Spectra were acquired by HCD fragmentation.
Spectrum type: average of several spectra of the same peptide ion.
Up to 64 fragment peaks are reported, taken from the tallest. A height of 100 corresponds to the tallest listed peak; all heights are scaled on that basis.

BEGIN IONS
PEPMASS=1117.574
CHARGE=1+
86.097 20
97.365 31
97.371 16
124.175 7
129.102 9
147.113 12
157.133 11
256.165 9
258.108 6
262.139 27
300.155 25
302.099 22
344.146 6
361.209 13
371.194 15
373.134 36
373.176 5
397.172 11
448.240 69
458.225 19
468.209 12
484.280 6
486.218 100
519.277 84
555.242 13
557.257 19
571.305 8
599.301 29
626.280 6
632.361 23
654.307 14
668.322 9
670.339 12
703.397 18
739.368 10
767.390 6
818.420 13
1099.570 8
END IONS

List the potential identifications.
ALDDAIASVDK (99%)

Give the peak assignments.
{"y1+": 147.113, "y2+": 262.139, "y3+": 361.209, "y4+": 448.240, "y5+": 519.277, "y6+": 632.361, "y7+": 703.397, "y8+": 818.420, "b3+": 300.155, "b5+": 486.218, "b6+": 599.301, "b7+": 670.339, "y1-H2O+": 129.102, "b5-H2O+": 468.209, "b8-H2O+": 739.368, "a2+": 157.133, "a5+": 458.225, "a6+": 571.305, "parent-H2O+": 1099.570, "int(AIA)": 256.165, "int(DDA)": 302.099, "int(LDD)": 344.146, "int(DAIA)": 371.194, "int(ASVD)": 373.176, "immonium L/I": 86.097}

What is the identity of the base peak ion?
Peak m/z 486.218 -> b5+: the first 5 residues (ALDDA), charge 1+.

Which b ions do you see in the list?
b3, b5, b6 and b7.

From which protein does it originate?
Flagellin (fliC, P04949), residues 413 to 423.